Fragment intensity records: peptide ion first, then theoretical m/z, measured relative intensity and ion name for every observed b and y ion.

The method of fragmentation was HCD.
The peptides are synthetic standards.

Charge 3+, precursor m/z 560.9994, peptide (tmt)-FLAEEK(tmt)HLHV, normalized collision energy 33
255.145	70	y2
368.229	8	y3
377.239	4	b1
431.777	5	y5^2
490.323	3	b2
496.298	3	y6^2
505.288	3	y4
560.819	29	y7^2
588.855	41	b6^2
652.880	2	y9^2
657.385	100	b7^2
690.402	6	b4
713.927	95	b8^2
782.456	4	b9^2
819.445	5	b5

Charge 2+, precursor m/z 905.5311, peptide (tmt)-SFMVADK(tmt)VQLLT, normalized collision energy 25
317.202	4	b1
464.271	3	b2
595.311	6	b3
619.354	3	b7^2
668.889	14	b8^2
694.380	7	b4
732.918	26	b9^2
765.417	3	b5
789.460	51	b10^2
846.002	100	b11^2
880.444	13	b6
930.619	14	y6
1045.646	3	y7
1116.683	5	y8
1215.751	3	y9
1346.792	2	y10
1493.860	2	y11

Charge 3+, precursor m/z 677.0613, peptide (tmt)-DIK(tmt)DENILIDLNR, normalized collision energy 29
402.246	38	y3
465.787	38	b4^2
587.329	12	b6^2
643.871	25	b7^2
700.414	25	b8^2
756.956	12	b9^2
814.469	100	b10^2
1099.611	12	y9

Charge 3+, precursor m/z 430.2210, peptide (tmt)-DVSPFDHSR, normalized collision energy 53
175.119	18	y1
200.109	1	y3^2
262.151	11	y2
345.197	100	b1
399.210	12	y3
444.266	19	b2
531.298	8	b3

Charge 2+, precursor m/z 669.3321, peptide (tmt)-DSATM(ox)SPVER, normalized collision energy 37
175.119	100	y1
304.162	7	y2
345.197	64	b1
367.679	3	y6^2
403.230	3	y3
432.229	27	b2
500.283	47	y4
503.266	30	b3
587.315	24	y5
604.314	42	b4
734.350	3	y6
751.349	18	b5
835.398	4	y7
838.381	32	b6
906.435	3	y8
993.467	16	y9
1034.503	5	b8
1163.545	8	b9